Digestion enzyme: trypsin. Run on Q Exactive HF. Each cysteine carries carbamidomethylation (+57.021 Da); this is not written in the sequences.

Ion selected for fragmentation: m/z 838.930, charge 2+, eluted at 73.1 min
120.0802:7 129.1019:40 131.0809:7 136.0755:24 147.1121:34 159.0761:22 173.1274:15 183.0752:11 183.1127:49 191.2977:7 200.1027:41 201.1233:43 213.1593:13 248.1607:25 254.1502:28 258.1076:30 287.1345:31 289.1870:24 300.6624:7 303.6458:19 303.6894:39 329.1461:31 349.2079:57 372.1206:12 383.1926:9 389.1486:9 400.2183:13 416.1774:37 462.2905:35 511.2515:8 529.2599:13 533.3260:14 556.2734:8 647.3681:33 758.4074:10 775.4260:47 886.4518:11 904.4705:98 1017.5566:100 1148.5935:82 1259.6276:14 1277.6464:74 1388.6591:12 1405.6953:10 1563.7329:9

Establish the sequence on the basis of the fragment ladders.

The precursor ion at m/z 838.930 carries charge 2+, so its neutral mass is 1675.845 Da.

We read the y series from the C-terminus, starting from water plus a proton (19.018):
y1 147.1121: +128.0943 = K
y2 248.1607: +101.0486 = T
y3 349.2079: +101.0472 = T
y4 462.2905: +113.0826 = L/I
y5 533.3260: +71.0355 = A
y6 647.3681: +114.0421 = N
y7 775.4260: +128.0579 = Q
y8 904.4705: +129.0445 = E
y9 1017.5566: +113.0861 = L/I
y10 1148.5935: +131.0369 = M
y11 1277.6464: +129.0529 = E
y12 1405.6953: +128.0489 = Q
Step from the last y ion to MH+: 271.16 = a gap, left open

Take a proton (1.007) as the start and read the b series from the N-terminus:
b2 201.1233: +200.1160 = possibly L/I + S, or T + V (order not shown)
b4 400.2183: +199.0950 = possibly A + Q (order not shown)
b5 529.2599: +129.0416 = E

From b 201.1233, y 1405.6953 and the neutral mass: 71.04 = A

Reading, N- to C-terminus: <200.1160>AQEMLEQNALTTK (unresolved stretches are given as masses). Read L as L or I.

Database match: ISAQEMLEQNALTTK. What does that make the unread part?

- IS: calculated 200.116, observed 200.1160
Whole peptide: calculated 1675.845 Da, measured 1675.845.

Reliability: secure, 99%
Fragment annotation:
129.10  y1-H2O
131.08  internal SA-CO
147.11  y1
159.08  internal SA
173.13  a2
183.11  b2-H2O
200.10  internal AQ
201.12  b2
248.16  y2
254.15  b3-H2O
258.11  internal QE
287.13  internal SAQ
329.15  internal AQE
349.21  y3
383.19  b4-NH3
389.15  internal QEM
400.22  b4
416.18  internal SAQE
462.29  y4
511.25  b5-H2O
529.26  b5
533.33  y5
647.37  y6
758.41  y7-NH3
775.43  y7
886.45  y8-H2O
904.47  y8
1017.56  y9
1148.59  y10
1259.63  y11-H2O
1277.65  y11
1388.66  y12-NH3
1405.70  y12